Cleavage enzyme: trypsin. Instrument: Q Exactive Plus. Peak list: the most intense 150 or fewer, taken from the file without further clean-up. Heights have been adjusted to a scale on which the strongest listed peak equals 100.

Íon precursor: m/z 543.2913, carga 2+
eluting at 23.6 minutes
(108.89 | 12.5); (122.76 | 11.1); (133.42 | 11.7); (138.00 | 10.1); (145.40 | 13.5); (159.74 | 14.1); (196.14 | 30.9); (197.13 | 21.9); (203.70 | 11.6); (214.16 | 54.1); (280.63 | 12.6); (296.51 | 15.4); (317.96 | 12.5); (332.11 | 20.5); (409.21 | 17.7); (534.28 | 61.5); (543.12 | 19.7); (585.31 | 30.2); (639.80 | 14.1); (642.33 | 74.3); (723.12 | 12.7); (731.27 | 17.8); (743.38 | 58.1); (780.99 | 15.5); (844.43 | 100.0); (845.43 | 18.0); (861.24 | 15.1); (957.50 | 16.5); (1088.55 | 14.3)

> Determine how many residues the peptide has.
A total of 11 residues.

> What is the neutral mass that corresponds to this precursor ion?
Neutral mass = 2 × (m/z − 1.00728) = 1084.568 Da.

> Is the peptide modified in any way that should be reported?
No, none to report.

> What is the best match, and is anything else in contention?
QLTTGPANGAR
Certainty: near certain

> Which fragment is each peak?
a2	214.16
parent-H2O^2	534.28
y6	585.31
y7	642.33
y8	743.38
y9	844.43
y9 13C	845.43
y10	957.50

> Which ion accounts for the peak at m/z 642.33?
m/z 642.33 is due to y7, that is, the last 7 residues (GPANGAR), charge 1+.

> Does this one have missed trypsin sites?
Missed sites: 0.